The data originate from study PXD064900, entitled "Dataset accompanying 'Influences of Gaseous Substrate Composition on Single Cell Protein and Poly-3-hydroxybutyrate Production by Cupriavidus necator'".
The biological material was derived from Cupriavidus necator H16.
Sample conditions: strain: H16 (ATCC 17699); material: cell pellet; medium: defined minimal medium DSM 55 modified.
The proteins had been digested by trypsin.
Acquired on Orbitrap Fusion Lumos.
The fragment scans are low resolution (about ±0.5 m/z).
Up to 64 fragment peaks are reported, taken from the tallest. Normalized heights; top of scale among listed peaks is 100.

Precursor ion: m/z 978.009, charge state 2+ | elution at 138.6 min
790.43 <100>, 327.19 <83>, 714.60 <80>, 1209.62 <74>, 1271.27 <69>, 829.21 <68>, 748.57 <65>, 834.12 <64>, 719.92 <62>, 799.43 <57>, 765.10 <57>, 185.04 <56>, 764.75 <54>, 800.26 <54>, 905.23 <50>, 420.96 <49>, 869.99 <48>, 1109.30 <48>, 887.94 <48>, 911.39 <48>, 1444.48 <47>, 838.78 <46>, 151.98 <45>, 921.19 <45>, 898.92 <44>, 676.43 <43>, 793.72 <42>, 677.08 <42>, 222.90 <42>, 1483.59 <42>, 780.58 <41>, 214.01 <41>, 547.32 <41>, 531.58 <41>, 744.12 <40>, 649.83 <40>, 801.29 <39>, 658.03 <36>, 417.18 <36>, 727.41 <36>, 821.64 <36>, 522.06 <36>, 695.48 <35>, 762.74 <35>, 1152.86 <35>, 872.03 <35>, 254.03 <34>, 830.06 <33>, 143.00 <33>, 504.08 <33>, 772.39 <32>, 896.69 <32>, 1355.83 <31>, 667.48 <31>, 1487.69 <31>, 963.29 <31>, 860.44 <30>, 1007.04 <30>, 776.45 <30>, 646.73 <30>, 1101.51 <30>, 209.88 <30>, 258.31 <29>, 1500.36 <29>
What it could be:
  AAALQGYATATDLADYLVK, fairly high, 90%
Elemental formula: C88H139N21O29; Share of listed intensity explained: 9%; Backbone bonds with an ion: 5 of 18
Annotated peaks: 327.19 = b4, 1209.62 = y11, 214.01 = b3, 821.64 = y7, 143.00 = b2